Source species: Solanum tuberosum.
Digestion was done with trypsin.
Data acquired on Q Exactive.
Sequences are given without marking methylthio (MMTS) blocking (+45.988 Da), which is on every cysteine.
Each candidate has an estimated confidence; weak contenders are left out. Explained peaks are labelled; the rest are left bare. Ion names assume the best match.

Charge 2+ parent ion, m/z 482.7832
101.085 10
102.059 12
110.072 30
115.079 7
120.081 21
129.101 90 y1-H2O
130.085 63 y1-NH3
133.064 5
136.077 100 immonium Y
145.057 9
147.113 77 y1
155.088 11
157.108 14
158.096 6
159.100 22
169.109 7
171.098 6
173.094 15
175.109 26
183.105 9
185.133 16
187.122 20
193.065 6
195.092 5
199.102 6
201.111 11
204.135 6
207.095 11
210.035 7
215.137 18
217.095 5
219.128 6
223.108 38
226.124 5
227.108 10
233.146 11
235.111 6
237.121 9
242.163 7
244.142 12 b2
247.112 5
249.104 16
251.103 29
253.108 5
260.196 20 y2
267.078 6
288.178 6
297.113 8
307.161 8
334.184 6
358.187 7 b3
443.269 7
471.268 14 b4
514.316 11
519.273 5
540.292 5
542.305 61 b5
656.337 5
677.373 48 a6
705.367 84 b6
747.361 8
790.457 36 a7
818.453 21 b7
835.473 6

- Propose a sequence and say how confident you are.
  SRNIAYLK
Posterior probability: 99%

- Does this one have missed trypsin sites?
  1, C-terminal to R2.

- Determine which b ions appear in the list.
  b2, b3, b4, b5, b6 and b7.

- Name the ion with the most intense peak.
  At m/z 136.077: immonium Y, corresponding to the immonium ion of tyrosine.